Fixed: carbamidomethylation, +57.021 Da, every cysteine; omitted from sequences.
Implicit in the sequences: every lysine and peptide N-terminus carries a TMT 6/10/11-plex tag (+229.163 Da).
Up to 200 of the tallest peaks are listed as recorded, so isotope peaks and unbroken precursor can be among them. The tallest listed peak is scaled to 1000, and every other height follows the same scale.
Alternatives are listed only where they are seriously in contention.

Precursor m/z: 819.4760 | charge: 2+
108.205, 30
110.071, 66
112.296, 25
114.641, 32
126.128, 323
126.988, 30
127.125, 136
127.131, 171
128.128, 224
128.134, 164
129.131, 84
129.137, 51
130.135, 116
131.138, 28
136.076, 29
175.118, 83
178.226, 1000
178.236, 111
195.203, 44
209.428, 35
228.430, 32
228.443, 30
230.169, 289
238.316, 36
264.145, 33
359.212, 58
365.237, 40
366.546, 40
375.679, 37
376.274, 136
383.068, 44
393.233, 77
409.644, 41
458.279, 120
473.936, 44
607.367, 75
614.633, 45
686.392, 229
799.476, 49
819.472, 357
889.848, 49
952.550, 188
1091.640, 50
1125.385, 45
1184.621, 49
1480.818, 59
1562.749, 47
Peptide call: EVLDILTAELHR - 90%
Modifications: only the fixed ones | Chemical formula: C70[13C]4H125N18[15N]O22 | Calculated monoisotopic mass: 1636.9351 Da | Mass error: +1.4 ppm | Matched intensity: 54% | Backbone bonds with an ion: 5 of 11 | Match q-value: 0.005 | Protein: 2-Hydroxyacid oxidase 2 (Hao2, Q07523) | Species: Rattus norvegicus | Order taken from the database: L3-D4, L6-H11
Identified fragments: 110.071 immonium H | 126.128 tag reporter | 127.125 tag reporter | 127.131 tag reporter | 128.128 tag reporter | 128.134 tag reporter | 129.131 tag reporter | 129.137 tag reporter | 130.135 tag reporter | 131.138 tag reporter | 175.118 y1 | 230.169 tag ion | 359.212 b1 | 458.279 b2 | 686.392 b4 | 799.476 b5 | 819.472 prec++ | 952.550 y8

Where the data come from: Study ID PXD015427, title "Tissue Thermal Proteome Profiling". Taxon: Rattus norvegicus. The proteins underwent trypsin digestion. Note that the data were acquired on Q Exactive with HCD fragmentation.